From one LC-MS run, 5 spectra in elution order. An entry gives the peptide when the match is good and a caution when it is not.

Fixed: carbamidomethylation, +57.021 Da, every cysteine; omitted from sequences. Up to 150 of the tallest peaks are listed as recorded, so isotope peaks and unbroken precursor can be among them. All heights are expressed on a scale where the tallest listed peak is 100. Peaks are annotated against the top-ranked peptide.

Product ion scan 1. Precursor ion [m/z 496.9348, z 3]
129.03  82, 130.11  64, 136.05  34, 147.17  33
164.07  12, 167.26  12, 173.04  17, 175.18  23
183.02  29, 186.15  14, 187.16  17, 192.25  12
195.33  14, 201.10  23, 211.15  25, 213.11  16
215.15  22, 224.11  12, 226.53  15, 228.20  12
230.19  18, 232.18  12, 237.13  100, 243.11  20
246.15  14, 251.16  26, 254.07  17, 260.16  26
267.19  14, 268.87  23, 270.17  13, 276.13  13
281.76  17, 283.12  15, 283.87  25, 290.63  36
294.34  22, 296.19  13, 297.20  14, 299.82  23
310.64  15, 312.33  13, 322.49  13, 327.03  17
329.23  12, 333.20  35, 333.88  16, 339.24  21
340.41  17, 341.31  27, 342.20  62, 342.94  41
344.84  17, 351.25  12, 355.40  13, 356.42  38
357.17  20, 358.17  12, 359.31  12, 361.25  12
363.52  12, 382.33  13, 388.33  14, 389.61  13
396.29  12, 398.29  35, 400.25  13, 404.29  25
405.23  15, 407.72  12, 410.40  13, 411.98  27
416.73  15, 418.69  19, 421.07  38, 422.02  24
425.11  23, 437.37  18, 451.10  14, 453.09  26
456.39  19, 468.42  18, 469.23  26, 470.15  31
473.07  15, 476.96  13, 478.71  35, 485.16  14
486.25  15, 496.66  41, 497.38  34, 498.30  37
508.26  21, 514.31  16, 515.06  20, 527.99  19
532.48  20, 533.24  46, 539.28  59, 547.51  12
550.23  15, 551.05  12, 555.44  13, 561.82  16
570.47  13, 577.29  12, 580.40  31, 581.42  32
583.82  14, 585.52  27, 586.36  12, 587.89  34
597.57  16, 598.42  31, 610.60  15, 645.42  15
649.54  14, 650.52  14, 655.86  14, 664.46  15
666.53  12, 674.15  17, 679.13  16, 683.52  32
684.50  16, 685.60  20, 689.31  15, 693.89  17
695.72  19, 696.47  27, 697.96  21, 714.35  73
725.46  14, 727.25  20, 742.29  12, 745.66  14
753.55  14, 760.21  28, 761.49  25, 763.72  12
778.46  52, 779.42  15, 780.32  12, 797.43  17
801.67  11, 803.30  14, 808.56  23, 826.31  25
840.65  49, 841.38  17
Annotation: no assignments
ID: no confident match

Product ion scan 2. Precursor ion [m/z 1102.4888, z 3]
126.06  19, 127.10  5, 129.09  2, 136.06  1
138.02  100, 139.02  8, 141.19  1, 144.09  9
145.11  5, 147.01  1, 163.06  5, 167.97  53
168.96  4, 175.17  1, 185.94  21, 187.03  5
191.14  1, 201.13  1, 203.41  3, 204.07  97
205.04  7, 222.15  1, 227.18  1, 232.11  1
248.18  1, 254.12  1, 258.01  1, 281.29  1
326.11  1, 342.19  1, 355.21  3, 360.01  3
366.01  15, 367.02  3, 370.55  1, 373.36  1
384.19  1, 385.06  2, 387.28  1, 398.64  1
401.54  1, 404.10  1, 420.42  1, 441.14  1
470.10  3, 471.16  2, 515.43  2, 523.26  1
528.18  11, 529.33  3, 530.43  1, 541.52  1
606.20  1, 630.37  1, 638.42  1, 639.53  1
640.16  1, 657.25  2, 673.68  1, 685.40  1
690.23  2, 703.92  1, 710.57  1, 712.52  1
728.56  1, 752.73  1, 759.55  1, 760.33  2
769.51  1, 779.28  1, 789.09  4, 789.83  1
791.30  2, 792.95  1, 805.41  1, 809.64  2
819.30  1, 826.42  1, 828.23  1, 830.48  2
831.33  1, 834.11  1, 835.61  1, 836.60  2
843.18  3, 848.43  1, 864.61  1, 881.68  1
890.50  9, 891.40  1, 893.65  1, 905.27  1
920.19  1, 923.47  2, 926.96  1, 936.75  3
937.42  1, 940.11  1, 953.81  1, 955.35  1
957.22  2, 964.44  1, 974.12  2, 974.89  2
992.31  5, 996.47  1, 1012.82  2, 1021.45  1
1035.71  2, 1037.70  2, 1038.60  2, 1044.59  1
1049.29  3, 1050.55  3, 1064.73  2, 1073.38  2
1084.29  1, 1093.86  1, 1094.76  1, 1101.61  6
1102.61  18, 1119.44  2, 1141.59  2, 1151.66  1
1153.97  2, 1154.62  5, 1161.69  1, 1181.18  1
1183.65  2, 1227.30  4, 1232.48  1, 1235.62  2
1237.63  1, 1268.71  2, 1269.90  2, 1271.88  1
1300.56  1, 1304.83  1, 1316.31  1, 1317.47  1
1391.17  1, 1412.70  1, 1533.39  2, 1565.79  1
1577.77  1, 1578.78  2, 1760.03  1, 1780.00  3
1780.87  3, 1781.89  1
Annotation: no assignments
ID: no reliable match

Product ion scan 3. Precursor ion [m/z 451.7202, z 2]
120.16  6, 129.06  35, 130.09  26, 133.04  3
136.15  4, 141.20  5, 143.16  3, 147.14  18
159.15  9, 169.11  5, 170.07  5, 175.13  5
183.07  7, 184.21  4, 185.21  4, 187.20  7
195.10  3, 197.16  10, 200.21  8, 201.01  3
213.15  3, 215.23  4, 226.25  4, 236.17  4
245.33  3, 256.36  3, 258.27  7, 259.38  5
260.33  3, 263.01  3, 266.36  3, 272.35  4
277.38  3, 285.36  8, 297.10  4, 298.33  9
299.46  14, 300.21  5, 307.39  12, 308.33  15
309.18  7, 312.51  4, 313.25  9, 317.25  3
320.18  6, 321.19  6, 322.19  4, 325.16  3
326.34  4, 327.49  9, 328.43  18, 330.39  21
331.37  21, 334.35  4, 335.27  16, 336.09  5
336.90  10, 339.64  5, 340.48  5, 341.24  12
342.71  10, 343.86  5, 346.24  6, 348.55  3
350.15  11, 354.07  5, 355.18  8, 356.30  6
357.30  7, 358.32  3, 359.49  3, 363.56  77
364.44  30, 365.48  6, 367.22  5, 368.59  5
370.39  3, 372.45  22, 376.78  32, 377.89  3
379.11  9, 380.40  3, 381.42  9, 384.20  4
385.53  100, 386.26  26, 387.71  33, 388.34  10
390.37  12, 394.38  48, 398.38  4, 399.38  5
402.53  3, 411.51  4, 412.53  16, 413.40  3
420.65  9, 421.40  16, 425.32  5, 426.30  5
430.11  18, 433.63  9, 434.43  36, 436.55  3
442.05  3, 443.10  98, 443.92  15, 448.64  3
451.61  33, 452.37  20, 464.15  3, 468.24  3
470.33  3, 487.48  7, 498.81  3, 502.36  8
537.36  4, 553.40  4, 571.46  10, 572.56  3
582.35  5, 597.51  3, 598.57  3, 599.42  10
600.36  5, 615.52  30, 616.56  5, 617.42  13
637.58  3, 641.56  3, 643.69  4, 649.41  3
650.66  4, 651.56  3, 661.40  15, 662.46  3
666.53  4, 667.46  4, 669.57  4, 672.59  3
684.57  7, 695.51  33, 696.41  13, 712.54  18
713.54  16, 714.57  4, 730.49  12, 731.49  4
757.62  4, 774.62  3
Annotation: no assignments
ID: none found

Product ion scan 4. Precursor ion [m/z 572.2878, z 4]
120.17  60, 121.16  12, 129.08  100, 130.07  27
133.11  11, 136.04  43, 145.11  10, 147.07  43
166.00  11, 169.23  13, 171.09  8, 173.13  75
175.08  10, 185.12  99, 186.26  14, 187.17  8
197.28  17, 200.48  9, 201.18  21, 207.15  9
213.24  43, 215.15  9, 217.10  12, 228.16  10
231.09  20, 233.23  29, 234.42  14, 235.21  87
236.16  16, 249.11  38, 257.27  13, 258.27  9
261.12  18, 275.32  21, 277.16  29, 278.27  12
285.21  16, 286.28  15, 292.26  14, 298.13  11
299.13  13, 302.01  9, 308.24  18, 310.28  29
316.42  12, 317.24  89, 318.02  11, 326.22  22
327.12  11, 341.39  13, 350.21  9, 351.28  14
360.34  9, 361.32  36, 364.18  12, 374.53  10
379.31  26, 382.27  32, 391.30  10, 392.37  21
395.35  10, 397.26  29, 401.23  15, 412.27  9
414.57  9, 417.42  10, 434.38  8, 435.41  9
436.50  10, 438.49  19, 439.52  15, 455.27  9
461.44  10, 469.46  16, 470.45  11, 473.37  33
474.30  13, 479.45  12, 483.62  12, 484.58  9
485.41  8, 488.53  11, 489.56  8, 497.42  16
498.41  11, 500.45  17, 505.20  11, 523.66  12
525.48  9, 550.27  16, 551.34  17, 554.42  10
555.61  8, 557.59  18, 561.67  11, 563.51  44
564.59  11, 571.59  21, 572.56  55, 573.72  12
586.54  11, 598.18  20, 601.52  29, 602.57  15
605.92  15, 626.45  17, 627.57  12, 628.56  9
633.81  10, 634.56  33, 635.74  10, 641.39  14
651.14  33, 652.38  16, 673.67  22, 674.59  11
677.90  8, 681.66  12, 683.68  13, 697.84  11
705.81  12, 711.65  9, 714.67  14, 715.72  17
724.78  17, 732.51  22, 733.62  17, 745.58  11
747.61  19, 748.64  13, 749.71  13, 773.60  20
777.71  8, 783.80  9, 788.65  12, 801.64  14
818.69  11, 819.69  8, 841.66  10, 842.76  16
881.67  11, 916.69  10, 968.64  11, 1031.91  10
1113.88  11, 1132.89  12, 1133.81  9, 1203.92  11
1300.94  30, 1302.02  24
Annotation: no assignments
ID: no peptide assigned

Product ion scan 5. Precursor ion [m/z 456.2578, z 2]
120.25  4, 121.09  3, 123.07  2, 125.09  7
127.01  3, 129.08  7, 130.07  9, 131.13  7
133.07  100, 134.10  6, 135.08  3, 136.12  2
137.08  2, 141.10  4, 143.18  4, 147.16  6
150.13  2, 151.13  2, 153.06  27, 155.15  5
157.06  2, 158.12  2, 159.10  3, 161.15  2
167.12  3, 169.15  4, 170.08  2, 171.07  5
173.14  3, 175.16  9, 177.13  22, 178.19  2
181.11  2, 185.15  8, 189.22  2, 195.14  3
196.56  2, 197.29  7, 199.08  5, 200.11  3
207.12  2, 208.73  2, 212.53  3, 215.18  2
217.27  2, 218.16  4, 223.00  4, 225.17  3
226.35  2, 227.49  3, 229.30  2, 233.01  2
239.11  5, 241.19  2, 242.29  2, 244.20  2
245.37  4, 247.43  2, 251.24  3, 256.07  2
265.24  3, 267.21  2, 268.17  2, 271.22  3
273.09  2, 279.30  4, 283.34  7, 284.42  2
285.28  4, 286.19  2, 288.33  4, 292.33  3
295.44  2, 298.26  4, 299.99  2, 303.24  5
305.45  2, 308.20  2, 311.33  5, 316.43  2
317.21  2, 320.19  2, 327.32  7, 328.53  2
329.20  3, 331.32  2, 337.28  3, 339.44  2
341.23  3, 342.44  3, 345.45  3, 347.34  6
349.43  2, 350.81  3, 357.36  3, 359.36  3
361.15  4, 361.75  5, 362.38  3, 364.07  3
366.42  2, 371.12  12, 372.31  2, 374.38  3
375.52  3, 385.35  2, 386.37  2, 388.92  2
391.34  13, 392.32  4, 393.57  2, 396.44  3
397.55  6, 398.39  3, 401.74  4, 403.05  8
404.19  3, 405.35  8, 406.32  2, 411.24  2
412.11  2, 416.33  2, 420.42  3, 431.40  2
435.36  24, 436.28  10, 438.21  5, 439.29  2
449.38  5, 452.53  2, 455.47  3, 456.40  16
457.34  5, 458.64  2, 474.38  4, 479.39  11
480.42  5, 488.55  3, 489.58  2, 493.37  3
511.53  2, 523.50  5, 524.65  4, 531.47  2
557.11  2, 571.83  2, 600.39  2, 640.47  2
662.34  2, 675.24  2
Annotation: no assignments
ID: not identified

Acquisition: Species: Sus scrofa domesticus. Proteomics of seminal plasma extracellular vesicles from boars with extremely high or low sperm motility, to find protein biomarkers related to sperm motility. Twelve boars were studied, six per motility group. The sample: strain: Yorkshire; material: seminal plasma extracellular vesicles; extract: ultracentrifugation-isolated vesicles, urea lysis, FASP trypsin digest. Peptides were generated by digestion with trypsin. The mass spectrometer used was Orbitrap Fusion, with HCD as the fragmentation method. Fragment m/z values are accurate only to about 0.5.